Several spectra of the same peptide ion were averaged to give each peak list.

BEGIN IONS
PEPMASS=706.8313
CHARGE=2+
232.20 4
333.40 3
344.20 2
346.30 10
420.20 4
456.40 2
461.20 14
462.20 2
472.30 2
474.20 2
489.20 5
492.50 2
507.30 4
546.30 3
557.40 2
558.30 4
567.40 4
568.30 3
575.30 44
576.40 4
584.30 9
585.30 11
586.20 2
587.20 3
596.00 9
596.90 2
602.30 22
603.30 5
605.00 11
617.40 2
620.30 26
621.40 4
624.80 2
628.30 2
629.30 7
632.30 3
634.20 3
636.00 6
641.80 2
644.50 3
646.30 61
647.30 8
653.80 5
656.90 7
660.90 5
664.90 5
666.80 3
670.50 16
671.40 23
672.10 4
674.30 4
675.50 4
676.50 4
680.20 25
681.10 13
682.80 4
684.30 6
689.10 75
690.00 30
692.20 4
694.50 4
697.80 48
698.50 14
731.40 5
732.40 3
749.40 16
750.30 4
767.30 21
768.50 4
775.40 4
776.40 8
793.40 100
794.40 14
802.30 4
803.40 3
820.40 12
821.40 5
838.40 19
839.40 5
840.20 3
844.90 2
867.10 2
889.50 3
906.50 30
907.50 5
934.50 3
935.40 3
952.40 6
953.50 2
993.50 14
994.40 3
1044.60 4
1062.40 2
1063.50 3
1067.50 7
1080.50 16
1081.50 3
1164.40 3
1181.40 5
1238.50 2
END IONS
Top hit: GFQSSLFANDNGR, 99%
PTMs: none
Elemental formula: C60H89N19O21
Calculated mass: 1411.6480 Da
Matched intensity: 59%
Backbone bonds with an ion: 11 of 12
Labelled peaks:
ion	m/z
y2	232.20
y3	346.30
b4	420.20
y4	461.20
y4 iso1	462.20
b5-H2O	489.20
b5	507.30
y5	575.30
y5 iso1	576.40
y11-H2O^2+	596.00
b6-H2O	602.30
y11^2+	605.00
b6	620.30
b6 iso1	621.40
y6-H2O	628.30
y6-NH3	629.30
y6	646.30
y6 iso1	647.30
p-H2O^2+	697.80
b7-H2O	749.40
b7	767.30
y7-H2O	775.40
y7	793.40
y7 iso1	794.40
b8-H2O	820.40
b8	838.40
b8 iso1	839.40
y8	906.50
y8 iso1	907.50
b9-H2O	934.50
b9-NH3	935.40
b9	952.40
b9 iso1	953.50
y9	993.50
y9 iso1	994.40
y10-NH3	1063.50
b10	1067.50
y10	1080.50
y10 iso1	1081.50
b12	1238.50

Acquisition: This one is from Schizosaccharomyces pombe. Note that fragmentation was by CID. Fragment masses are of low resolution, good to about 0.5 m/z.